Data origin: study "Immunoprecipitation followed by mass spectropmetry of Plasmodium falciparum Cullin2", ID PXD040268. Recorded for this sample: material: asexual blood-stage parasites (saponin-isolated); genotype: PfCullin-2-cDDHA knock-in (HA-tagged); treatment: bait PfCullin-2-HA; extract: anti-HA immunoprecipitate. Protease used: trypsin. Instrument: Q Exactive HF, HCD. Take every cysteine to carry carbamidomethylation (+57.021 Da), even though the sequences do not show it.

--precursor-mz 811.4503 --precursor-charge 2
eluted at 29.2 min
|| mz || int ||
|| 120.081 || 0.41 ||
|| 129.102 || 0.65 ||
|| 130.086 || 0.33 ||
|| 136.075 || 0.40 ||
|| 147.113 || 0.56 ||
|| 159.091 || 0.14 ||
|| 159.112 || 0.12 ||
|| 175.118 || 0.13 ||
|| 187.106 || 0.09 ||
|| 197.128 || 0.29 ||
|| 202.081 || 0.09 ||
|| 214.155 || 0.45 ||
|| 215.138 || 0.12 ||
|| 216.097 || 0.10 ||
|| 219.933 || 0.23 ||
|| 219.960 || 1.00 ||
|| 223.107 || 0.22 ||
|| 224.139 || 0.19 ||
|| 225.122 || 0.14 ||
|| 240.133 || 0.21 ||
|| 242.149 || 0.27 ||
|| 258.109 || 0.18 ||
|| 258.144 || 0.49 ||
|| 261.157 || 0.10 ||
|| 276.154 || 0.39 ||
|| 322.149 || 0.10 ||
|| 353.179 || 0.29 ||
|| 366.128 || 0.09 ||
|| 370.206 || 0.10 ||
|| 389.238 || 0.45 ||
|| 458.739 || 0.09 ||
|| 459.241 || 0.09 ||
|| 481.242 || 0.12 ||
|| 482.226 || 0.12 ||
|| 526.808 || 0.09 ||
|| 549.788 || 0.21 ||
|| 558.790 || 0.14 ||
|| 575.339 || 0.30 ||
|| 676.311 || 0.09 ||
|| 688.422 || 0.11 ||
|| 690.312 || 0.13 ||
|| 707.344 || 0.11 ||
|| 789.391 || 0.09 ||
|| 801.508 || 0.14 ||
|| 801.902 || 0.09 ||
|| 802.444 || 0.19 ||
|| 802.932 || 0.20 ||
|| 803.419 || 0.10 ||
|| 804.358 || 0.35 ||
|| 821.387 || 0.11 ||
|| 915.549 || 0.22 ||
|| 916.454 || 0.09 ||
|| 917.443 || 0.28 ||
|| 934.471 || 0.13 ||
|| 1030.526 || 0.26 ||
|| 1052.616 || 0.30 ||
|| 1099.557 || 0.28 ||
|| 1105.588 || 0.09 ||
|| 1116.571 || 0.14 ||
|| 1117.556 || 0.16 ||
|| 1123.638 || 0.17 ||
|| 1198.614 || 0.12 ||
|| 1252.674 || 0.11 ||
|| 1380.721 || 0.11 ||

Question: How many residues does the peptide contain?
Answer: It has 14 residues.

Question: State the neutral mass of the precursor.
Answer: 1620.886 Da [(m/z − 1.00728) × 2].

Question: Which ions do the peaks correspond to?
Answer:
129.102	y1-H2O
130.086	y1-NH3
147.113	y1
159.112	internal-SV-CO
187.106	internal-SV
214.155	a2
224.139	b2-H2O
225.122	b2-NH3
242.149	b2
258.109	internal-QE
258.144	y2-H2O
276.154	y2
353.179	b3-NH3
370.206	b3
389.238	y3
458.739	b8-H2O^2+
459.241	b8-H2O^2+ M+1
481.242	b4-H2O
482.226	b4-NH3
526.808	y9^2+
558.790	b10-H2O^2+
575.339	y5
688.422	y6
690.312	b6-NH3
707.344	b6
801.508	y7
802.444	parent-H2O^2+
802.932	parent-NH3^2+
804.358	b7-NH3
821.387	b7
915.549	y8
916.454	b8-H2O
917.443	b8-NH3
934.471	b8
1030.526	b9-NH3
1116.571	b10-H2O
1117.556	b10-NH3
1123.638	y10
1252.674	y11

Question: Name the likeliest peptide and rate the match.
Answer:
1) QLQEAHNLISVLEK: 0.99

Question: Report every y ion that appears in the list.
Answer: y1, y2, y3, y5, y6, y7, y8, y9, y10 and y11.

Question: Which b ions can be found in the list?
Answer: b2, b3, b6, b7 and b8.

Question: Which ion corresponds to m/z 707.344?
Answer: The peak at m/z 707.344 belongs to b6, i.e. the first 6 residues (QLQEAH), charge 1+.